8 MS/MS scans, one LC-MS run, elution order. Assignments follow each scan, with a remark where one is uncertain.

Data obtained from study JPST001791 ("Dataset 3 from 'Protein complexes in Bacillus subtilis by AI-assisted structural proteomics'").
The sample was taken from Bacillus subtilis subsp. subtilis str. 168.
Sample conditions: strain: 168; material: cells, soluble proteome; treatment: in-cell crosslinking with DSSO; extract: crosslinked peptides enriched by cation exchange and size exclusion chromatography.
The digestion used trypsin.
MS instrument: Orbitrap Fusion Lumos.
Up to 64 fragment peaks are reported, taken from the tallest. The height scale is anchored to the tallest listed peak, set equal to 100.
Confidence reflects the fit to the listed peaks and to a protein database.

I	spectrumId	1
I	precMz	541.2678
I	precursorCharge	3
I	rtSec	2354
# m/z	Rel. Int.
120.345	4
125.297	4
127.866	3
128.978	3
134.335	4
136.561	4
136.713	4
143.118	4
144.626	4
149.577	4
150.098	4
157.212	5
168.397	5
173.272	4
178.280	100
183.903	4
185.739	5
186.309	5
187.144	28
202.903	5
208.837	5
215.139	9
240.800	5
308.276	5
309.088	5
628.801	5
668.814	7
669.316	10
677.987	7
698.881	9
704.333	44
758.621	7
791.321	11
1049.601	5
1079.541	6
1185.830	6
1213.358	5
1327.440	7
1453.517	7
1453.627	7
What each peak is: 704.333 = y12^2; 187.144 = a2; 669.316 = y11^2 iso1; 215.139 = b2; 668.814 = y11^2
Candidate peptides:
1) TIAGTFTM[+15.9949]HQELEK - 60%
Observed mass: 1620.782 Da

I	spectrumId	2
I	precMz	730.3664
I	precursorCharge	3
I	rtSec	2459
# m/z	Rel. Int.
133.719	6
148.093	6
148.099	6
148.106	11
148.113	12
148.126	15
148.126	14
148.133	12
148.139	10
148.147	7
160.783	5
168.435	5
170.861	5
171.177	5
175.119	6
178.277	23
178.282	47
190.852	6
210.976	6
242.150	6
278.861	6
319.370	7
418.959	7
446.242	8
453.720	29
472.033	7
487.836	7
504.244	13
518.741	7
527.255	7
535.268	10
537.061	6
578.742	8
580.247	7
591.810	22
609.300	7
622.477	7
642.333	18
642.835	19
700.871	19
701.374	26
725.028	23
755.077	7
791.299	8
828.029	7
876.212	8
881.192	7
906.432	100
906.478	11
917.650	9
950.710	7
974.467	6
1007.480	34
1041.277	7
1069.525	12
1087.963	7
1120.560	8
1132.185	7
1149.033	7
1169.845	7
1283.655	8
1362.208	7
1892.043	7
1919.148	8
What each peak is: 906.432 = y7; 1007.480 = y8; 453.720 = y7^2; 591.810 = b10^2; 642.835 = b11^2 iso1; 642.333 = b11^2; 504.244 = y8^2; 1069.525 = b9; 535.268 = b9^2; 1283.655 = b11; 1120.560 = y9; 609.300 = y10-NH3^2; 974.467 = y16^2; 175.119 = y1; 242.150 = b2
Candidate peptides:
1) IQQKAEQENITPQEYVDR - 90%
Source protein: Methionine--tRNA ligase (metG, P37465) | Organism: Bacillus subtilis | Observed mass: 2188.077 Da

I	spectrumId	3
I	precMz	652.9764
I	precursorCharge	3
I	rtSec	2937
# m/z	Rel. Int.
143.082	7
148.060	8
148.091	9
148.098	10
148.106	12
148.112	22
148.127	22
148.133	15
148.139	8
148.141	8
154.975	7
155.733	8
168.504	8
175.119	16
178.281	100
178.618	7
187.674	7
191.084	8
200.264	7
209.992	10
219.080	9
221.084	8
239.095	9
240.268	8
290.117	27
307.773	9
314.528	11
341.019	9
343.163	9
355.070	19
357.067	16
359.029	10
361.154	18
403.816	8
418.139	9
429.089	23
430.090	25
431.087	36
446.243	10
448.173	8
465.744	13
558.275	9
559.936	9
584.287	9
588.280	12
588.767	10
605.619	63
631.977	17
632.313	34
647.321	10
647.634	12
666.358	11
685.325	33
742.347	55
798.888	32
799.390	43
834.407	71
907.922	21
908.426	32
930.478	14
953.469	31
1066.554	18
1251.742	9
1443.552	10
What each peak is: 605.619 = y15^3; 742.347 = y12^2; 799.390 = y13^2 iso1; 685.325 = y11^2; 798.888 = y13^2; 908.426 = y15^2 iso1; 953.469 = y8; 290.117 = b3; 907.922 = y15^2; 361.154 = b4; 1066.554 = y9; 175.119 = y1; 588.280 = b6; 666.358 = y5; 418.139 = internal NC[+71.0371]E; 143.082 = b2
Candidate peptides:
1) AAM[+15.9949]ALNC[+71.0371]EIATDTKFDR - 90%
Source protein: Aspartyl/glutamyl-tRNA(Asn/Gln) amidotransferase subunit B (gatB, O30509) | Organism: Bacillus subtilis | Observed mass: 1955.907 Da

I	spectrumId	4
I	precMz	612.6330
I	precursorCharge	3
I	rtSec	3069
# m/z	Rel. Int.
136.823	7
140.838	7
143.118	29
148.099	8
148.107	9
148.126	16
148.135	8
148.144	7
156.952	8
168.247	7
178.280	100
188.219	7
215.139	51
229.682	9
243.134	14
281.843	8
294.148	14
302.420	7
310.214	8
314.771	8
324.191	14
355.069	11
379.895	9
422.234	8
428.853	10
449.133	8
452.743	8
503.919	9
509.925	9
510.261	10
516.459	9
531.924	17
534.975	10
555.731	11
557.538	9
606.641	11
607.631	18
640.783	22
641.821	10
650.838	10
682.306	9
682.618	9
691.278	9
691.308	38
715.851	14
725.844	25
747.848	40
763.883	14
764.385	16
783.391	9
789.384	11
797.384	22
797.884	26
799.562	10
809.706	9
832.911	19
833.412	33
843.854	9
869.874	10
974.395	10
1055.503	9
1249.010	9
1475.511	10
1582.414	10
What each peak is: 215.139 = a2; 747.848 = y14^2; 691.308 = y13^2; 797.884 = y15^2 iso1; 797.384 = y15^2; 640.783 = y12^2; 531.924 = y15^3; 294.148 = y2; 324.191 = b3-H2O; 243.134 = b2; 715.851 = y14-CH4SO^2; 555.731 = y10^2; 682.306 = y13-H2O^2; 449.133 = internal GEDM[+15.9949]
Candidate peptides:
1) EIVLTGIHTGGYGEDM[+15.9949]K - 90%
Source protein: Threonylcarbamoyladenosine tRNA methylthiotransferase MtaB (mtaB, P54462) | Organism: Bacillus subtilis | Observed mass: 1834.877 Da

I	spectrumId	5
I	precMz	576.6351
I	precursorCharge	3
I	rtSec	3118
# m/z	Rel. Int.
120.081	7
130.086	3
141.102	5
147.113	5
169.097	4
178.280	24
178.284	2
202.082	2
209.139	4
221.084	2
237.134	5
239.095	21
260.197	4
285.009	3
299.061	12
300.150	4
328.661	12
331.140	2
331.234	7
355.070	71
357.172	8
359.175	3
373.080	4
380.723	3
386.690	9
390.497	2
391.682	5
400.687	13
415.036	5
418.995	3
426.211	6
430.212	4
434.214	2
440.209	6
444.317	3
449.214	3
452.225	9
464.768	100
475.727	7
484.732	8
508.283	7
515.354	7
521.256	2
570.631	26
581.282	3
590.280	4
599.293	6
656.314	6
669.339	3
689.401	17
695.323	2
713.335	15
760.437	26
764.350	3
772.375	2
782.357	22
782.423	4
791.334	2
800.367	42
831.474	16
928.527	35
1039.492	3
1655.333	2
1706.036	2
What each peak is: 464.768 = y9^2; 800.367 = b8; 928.527 = y9; 760.437 = y7; 570.631 = precursor-H2O^3; 782.357 = b8-H2O; 689.401 = y6; 831.474 = y8; 713.335 = b7; 400.687 = b8^2; 328.661 = b6^2; 452.225 = b4; 484.732 = b10^2; 357.172 = b7^2; 331.234 = y3; 515.354 = y5; 475.727 = b10-H2O^2; 508.283 = y10^2; 120.081 = imm F; 599.293 = b5; 440.209 = b9-H2O^2; 656.314 = b6; 237.134 = b2; 147.113 = y1; 141.102 = internal PA-CO; 391.682 = b8-H2O^2; 169.097 = internal PA; 209.139 = a2; 430.212 = internal AC[+71.0371]AL; 260.197 = y2; 300.150 = b5^2; 449.214 = b9^2; 130.086 = y1-NH3; 444.317 = y4; 359.175 = internal C[+71.0371]AL; 1039.492 = b11; 581.282 = b5-H2O; 380.723 = y7^2; 434.214 = b4-H2O; 772.375 = a8; 202.082 = internal GGS; 695.323 = b7-H2O
Candidate peptides:
1) HVNTFGGSPAAC[+71.0371]ALALK - 90%
Source protein: Uncharacterized aminotransferase YhxA (yhxA, P33189) | Organism: Bacillus subtilis | Observed mass: 1726.883 Da

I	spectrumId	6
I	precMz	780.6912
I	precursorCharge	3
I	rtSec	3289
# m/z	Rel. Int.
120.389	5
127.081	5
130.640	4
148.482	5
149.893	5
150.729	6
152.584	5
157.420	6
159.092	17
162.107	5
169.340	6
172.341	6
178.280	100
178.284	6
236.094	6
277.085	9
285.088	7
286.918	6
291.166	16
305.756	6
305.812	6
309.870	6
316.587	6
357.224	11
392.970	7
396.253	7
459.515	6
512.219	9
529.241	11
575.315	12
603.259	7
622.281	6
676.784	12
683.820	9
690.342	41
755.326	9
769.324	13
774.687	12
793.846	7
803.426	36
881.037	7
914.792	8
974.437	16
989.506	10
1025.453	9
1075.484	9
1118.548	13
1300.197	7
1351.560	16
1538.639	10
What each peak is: 690.342 = y7; 803.426 = y8; 159.092 = imm W; 974.437 = b8; 291.166 = y3; 1351.560 = b11; 1118.548 = y10; 769.324 = b12^2; 575.315 = y6; 774.687 = precursor-H2O^3; 529.241 = b9-H2O^2; 357.224 = b3; 989.506 = y9; 1075.484 = b9; 277.085 = internal M[+15.9949]E; 683.820 = y12^2; 1025.453 = b17^2
Candidate peptides:
1) RTVC[+71.0371]EENATM[+15.9949]EWIDGNIGSK - 90%
Source protein: Iron-sulfur cluster assembly protein SufB (sufB, O32162) | Organism: Bacillus subtilis | Observed mass: 2339.052 Da

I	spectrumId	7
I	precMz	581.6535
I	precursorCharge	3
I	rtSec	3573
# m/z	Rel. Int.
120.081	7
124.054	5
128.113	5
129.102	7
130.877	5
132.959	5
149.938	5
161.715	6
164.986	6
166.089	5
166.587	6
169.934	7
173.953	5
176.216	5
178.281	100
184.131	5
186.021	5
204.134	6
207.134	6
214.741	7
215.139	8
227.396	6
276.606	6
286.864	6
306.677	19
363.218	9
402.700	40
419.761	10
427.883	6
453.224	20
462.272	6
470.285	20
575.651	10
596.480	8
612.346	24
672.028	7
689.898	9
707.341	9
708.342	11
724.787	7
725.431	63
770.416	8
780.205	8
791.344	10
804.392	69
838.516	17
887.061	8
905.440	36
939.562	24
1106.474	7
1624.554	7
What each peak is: 804.392 = y8; 725.431 = b6; 402.700 = y8^2; 905.440 = y9; 612.346 = b5; 939.562 = b8; 470.285 = b8^2; 453.224 = y9^2; 306.677 = b5^2; 838.516 = b7; 575.651 = precursor-H2O^3; 419.761 = b7^2; 707.341 = y7; 363.218 = b6^2; 770.416 = b14^2; 215.139 = internal IT; 129.102 = y1-H2O; 204.134 = y2
Candidate peptides:
1) REVVQLITPGTVMDGK - 90%
Source protein: DNA mismatch repair protein MutS (mutS, P49849) | Organism: Bacillus subtilis | Observed mass: 1741.939 Da

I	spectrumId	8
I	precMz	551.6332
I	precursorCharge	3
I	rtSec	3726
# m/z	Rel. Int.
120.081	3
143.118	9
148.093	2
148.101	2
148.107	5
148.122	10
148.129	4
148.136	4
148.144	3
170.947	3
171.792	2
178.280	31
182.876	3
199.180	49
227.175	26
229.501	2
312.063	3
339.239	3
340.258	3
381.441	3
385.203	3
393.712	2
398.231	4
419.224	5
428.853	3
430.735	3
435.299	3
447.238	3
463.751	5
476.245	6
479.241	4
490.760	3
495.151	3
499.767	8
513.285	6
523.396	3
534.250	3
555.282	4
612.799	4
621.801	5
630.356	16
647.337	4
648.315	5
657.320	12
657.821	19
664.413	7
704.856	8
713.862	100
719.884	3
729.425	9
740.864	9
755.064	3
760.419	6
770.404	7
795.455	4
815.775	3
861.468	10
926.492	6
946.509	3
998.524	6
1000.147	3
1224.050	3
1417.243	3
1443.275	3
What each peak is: 713.862 = y12^2; 199.180 = a2; 227.175 = b2; 657.821 = y11^2 iso1; 657.320 = y11^2; 704.856 = y12-H2O^2; 770.404 = y13^2; 476.245 = y12^3; 648.315 = y11-H2O^2; 340.258 = b3
Candidate peptides:
1) LLLEKMGQYAAYPR - 60%
Observed mass: 1651.878 Da